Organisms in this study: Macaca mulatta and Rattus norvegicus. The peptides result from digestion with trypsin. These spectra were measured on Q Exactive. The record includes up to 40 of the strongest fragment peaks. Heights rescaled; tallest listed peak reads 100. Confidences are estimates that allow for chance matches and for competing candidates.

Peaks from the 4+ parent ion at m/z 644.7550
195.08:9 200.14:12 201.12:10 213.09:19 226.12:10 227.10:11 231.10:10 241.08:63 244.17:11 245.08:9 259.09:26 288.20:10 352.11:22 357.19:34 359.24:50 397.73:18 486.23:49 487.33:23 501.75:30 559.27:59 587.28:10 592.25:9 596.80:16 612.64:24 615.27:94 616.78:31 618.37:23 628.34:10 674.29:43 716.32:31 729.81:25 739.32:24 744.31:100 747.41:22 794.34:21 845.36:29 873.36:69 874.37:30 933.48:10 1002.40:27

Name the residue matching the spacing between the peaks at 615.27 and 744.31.
Gap of 129.04 observed, consistent with residue mass 129.04 for glutamate (E).

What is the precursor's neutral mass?
The calculation (m/z − 1.00728) × 4 returns 2574.991 Da.

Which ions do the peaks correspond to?
internal KA 200.14; internal EE-CO 231.10; internal EE-H2O 241.08; internal ED 245.08; internal EE 259.09; y2 288.20; b3 357.19; y3 359.24; b4 486.23; y4 487.33; y9-H3PO4 2+ 501.75; y10-H3PO4 2+ 559.27; b5 615.27; y11-H3PO4 2+ 616.78; y5 618.37; y12-H3PO4 2+ 674.29; a6 716.32; b6 744.31; y6 747.41; a7 845.36; b7 873.36; y8 933.48; b8 1002.40

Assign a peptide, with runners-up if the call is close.
RAEEEEEEEDDDS[+79.9663]GEEMKALR (prob. 0.99)

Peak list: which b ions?
b3, b4, b5, b6, b7 and b8.

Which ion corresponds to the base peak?
mz=744.31; ion=b6; description=the first 6 residues (RAEEEE), charge 1+

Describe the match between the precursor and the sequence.
The mass error is +0.1 ppm, as the calculated m/z is 644.7549.

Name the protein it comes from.
Dematin (DMTN, I0FPW9, Macaca mulatta), residues 214 to 234; it is shared, with other genes numbering 1.